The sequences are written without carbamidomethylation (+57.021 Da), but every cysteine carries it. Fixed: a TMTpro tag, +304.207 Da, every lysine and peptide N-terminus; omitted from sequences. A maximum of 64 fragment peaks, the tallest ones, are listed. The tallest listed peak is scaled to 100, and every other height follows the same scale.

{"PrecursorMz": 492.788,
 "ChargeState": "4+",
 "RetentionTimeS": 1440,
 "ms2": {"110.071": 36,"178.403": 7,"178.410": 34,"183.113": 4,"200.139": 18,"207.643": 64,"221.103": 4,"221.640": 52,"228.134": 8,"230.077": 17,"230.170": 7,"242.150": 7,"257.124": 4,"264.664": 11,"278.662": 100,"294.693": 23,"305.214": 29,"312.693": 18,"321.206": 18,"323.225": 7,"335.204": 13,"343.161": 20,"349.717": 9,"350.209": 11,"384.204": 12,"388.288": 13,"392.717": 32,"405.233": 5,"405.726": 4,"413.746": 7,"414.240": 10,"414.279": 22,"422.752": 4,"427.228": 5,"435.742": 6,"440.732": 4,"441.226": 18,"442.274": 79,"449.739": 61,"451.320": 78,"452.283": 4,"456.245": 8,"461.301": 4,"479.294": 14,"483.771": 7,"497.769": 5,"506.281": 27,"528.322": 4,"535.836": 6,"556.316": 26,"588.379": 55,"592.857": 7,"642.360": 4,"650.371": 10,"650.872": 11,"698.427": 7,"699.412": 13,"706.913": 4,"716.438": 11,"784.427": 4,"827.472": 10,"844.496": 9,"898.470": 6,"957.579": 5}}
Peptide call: HNLDNLLQQHK
Confidence in the match: 0.99
Elemental formula: C74[13C]14H144N22[15N]4O24
Matched intensity: 79%
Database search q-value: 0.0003
Taxon: Homo sapiens
Residues whose order the peaks leave open: none
Peak assignments: 451.320 -> y1+ | 588.379 -> y2+ | 294.693 -> y2++ | 716.438 -> y3+ | 844.496 -> y4+ | 422.752 -> y4++ | 957.579 -> y5+ | 479.294 -> y5++ | 535.836 -> y6++ | 592.857 -> y7++ | 650.371 -> y8++ | 706.913 -> y9++ | 442.274 -> b1+ | 221.640 -> b1++ | 556.316 -> b2+ | 278.662 -> b2++ | 335.204 -> b3++ | 784.427 -> b4+ | 392.717 -> b4++ | 898.470 -> b5+ | 449.739 -> b5++ | 506.281 -> b6++ | 698.427 -> y3-H2O+ | 699.412 -> y3-NH3+ | 350.209 -> y3-NH3++ | 827.472 -> y4-NH3+ | 414.240 -> y4-NH3++ | 384.204 -> b4-NH3++ | 440.732 -> b5-H2O++ | 441.226 -> b5-NH3++ | 497.769 -> b6-NH3++ | 414.279 -> a1+ | 528.322 -> a2+ | 200.139 -> int. NL-CO | 228.134 -> int. NL | 230.077 -> int. DN | 242.150 -> int. LQ | 257.124 -> int. QQ | 343.161 -> int. NLD | 456.245 -> int. LDNL | 110.071 -> Imm-H | 305.214 -> intact tag | 650.872 -> y8++ isotope

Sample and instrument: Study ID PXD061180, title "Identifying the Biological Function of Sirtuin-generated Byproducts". Material from Homo sapiens was analysed. The sample: strain: HCT116; material: cell lysate; extract: soluble fraction after 48-58 °C heat gradient; multiplexed treatments: water control, O-acetyl-ADP-ribose, ADP-ribose, nicotinamide, NAD, AMP (1 mM each). For digestion, trypsin was used. Fragmentation was carried out by HCD, with Orbitrap Fusion Lumos as the instrument.